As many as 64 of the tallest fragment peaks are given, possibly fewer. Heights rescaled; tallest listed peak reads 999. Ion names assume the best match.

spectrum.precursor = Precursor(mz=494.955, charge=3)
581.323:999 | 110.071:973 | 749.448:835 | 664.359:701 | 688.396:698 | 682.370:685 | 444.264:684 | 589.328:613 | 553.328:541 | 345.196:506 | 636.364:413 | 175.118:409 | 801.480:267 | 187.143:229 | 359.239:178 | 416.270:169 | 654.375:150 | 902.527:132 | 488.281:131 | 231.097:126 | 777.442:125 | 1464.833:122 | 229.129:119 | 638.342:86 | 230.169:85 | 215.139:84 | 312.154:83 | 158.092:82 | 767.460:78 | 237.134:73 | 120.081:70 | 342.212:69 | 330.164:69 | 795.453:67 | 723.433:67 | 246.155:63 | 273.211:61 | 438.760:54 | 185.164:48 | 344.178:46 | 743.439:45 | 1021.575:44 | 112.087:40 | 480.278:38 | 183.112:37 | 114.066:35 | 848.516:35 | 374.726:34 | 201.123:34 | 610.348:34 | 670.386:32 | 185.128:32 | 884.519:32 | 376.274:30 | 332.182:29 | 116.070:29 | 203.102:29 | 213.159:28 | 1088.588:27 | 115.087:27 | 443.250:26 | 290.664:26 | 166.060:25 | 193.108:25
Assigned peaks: {"175.118": "y1", "246.155": "y2", "359.239": "y3", "488.281": "y4", "589.328": "y5", "688.396": "y6", "801.480": "y7", "902.527": "y8", "345.196": "b1", "444.264": "b2", "581.323": "b3", "682.370": "b4", "795.453": "b5", "158.092": "y1-NH3", "229.129": "y2-NH3", "342.212": "y3-NH3", "670.386": "y6-H2O", "884.519": "y8-H2O", "443.250": "y8-NH3²⁺", "1021.575": "y9-H2O", "664.359": "b4-H2O", "777.442": "b5-H2O", "438.760": "b6-H2O²⁺", "610.348": "b9-H2O²⁺", "416.270": "a2", "553.328": "a3", "654.375": "a4", "767.460": "a5", "183.112": "int(VT-H2O)", "185.128": "int(IA)", "185.164": "int(IV-CO)", "187.143": "int(TI-CO)", "201.123": "int(VT)", "203.102": "int(TE-CO)", "213.159": "int(IV)", "215.139": "int(TI)", "231.097": "int(TE)", "237.134": "int(VH)", "312.154": "int(VTE-H2O)", "330.164": "int(VTE)", "344.178": "int(TEI)", "110.071": "immonium H", "112.087": "immonium R-NH3", "230.169": "intact tag"}
Possible identities:
1. [+229.1629]-DVHTIVTEIAR (0.99)
PTMs: a TMT 6/10/11-plex tag on the N-terminus | Chemical formula: C62[13C]4H112N17[15N]O20 | Monoisotopic mass: 1481.8405 Da | Explained intensity: 82% | Backbone bonds with an ion: 10 of 10 | Source protein: NADPH--cytochrome P450 reductase (NEMVEDRAFT_v1g187451, A7SA55) | Taxon: Nematostella vectensis | Precursor neutral mass: 1481.843 Da

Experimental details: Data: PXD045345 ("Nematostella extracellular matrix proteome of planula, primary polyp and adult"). Origin (species): Nematostella vectensis. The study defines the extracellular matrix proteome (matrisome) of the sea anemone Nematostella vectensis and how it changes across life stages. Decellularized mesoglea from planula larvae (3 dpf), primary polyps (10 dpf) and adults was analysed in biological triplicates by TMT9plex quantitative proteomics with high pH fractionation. Sample details: material: decellularized mesoglea (extracellular matrix). The proteins had been digested by trypsin. The instrument used was Q Exactive.